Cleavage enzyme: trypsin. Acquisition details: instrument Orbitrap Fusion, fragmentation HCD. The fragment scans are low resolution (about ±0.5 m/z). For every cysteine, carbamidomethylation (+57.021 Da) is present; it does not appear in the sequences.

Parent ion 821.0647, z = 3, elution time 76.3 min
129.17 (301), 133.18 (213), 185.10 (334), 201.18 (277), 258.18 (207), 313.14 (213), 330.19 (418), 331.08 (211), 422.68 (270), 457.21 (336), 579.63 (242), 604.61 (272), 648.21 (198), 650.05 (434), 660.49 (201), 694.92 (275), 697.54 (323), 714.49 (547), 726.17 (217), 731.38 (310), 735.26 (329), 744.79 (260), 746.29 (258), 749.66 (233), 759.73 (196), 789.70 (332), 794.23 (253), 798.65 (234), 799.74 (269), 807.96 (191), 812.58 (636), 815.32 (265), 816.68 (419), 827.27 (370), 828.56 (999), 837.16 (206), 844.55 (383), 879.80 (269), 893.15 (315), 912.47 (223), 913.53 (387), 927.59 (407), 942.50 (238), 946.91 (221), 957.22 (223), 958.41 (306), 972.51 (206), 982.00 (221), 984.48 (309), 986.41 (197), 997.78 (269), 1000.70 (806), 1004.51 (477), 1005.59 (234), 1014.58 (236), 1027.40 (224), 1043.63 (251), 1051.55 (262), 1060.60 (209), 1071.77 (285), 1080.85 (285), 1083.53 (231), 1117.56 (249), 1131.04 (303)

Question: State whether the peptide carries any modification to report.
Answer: Modifications to report: none.

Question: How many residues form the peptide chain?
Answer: Its length is 23 residues.

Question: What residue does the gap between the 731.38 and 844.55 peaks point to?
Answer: The gap equals 113.17 and corresponds to leucine or isoleucine (L/I), which has a residue mass of 113.08.

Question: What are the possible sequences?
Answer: RGEMDAALCIGTDGSVNPESLIR [0.99]

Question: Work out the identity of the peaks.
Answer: a1 at 129.17, y3²⁺ at 201.18, b8²⁺ at 422.68, b4-NH3 at 457.21, b6 at 660.49, y6 at 714.49, b7 at 731.38, precursor-H2O³⁺ at 815.32, y7 at 828.56, b8 at 844.55, y8 at 927.59, b9 at 1004.51, b9 isotope at 1005.59, y9 at 1014.58, y10 at 1071.77, b10 at 1117.56

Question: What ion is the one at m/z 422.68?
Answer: The signal at m/z 422.68 corresponds to b8²⁺, namely the first 8 residues (RGEMDAAL), charge 2+.

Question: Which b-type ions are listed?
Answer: b6, b7, b8, b9 and b10.

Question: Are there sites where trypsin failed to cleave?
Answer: Total missed: 1 (after R1).

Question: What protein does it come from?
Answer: Beta-ketoacyl-ACP synthase (KEC54_26085, A0AAX3WGY1), residues 195 to 217; number of other genes with the same peptide: 1.